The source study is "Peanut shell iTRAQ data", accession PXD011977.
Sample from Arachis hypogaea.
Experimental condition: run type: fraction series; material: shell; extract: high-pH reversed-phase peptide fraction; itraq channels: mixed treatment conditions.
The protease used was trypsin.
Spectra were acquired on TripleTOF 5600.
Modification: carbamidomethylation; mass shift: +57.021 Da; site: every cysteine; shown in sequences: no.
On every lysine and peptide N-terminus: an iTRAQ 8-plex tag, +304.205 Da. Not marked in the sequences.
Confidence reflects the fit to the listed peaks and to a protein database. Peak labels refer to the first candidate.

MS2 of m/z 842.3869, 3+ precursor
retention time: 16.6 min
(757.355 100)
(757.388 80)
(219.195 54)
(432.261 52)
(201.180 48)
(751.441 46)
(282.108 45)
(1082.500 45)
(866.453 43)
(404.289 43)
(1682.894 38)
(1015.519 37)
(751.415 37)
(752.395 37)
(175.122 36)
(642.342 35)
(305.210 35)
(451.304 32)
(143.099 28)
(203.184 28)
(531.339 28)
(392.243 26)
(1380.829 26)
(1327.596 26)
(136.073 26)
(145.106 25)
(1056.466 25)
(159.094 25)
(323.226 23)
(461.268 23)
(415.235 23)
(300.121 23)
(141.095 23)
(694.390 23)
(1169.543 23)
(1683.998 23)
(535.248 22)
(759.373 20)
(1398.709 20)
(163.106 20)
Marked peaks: y(1)+ = 175.122; y(4)+ = 432.261; y(6)+ = 694.390; y(7)+ = 751.415; y(8)+ = 866.453; y(10)+ = 1082.500; y(11)+ = 1169.543; y(13)+ = 1327.596; b(1)+ = 392.243; b(3)+ = 642.342; b(4)+ = 757.355; b(7)+ = 1056.466; y(4)-NH3+ = 415.235; b(2)-H2O+ = 461.268; internal-DPS-H2O = 282.108; internal-DPS = 300.121; immonium Y = 136.073
Candidates, best first:
1. SSYDPSDAAGTSSEDGYVGLSR 99%
Elemental formula: C98[13C]7H161N28[15N]O43
Monoisotopic mass: 2524.1508 Da
Mass error: -4.7 ppm
Matched intensity: 44%
Neutral mass: 2524.139 Da
Residues the ladder does not order: S2-Y3, P5-D7, G10-T11, S13-E14, Y17-V18, G19-S21